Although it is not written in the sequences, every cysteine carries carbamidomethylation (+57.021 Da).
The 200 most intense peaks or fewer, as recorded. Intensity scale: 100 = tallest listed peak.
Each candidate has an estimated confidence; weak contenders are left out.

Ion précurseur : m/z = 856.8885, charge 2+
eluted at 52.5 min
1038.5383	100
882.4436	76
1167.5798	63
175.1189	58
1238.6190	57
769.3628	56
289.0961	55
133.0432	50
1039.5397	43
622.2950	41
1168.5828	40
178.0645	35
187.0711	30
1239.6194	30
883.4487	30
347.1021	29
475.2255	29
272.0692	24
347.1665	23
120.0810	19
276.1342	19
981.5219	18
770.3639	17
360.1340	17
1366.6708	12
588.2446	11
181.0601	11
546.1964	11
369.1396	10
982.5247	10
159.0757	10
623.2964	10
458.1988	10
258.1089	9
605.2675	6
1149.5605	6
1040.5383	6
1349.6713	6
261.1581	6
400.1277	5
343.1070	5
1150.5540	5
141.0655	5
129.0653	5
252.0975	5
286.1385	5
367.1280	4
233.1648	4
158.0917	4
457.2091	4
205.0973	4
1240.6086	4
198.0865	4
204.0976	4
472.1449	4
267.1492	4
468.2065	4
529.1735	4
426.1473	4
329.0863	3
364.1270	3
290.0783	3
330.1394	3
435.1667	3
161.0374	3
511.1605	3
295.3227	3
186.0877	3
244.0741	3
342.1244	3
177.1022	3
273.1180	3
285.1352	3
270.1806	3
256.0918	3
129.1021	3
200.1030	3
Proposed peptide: GECQAEGVLFFQGDR
Estimated confidence: almost certain, 99%
Mods: only the fixed ones; Precursor mass error: +0.0 ppm; Cleavages seen: 12 of 14; Protein: Hemopexin (HPX, P02790); Observed mass: 1711.762 Da
Explained peaks: [(175.12, "y1"), (347.17, "y3"), (475.23, "y4"), (622.30, "y5"), (769.36, "y6"), (882.44, "y7"), (981.52, "y8"), (1038.54, "y9"), (1167.58, "y10"), (1238.62, "y11"), (1366.67, "y12"), (187.07, "b2"), (347.10, "b3"), (546.20, "b5"), (158.09, "y1-17"), (273.12, "y2-17"), (330.14, "y3-17"), (458.20, "y4-17"), (605.27, "y5-17"), (1149.56, "y10-18"), (529.17, "b5-17"), (159.08, "a2"), (186.09, "internal-QG"), (200.10, "internal-QA"), (233.16, "internal-LF-28"), (258.11, "internal-AEG"), (261.16, "internal-LF"), (270.18, "internal-GVL"), (272.07, "internal-EC-18"), (276.13, "internal-FQ"), (286.14, "internal-EGV"), (289.10, "internal-CQ"), (290.08, "internal-EC"), (360.13, "internal-CQA"), (120.08, "imm F"), (133.04, "imm C(cam)"), (623.30, "y5+i"), (770.36, "y6+i"), (883.45, "y7+i"), (982.52, "y8+i"), (1039.54, "y9+i"), (1040.54, "y9+2i"), (1150.55, "y10-18+i"), (1168.58, "y10+i"), (1239.62, "y11+i")]

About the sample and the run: The sample was prepared from Homo sapiens. Sample conditions: material: skin, inner arm (sun-protected); extract: cellular fraction (NaCl/CHAPS). Proteins were digested with trypsin. Instrument: LTQ Orbitrap Velos.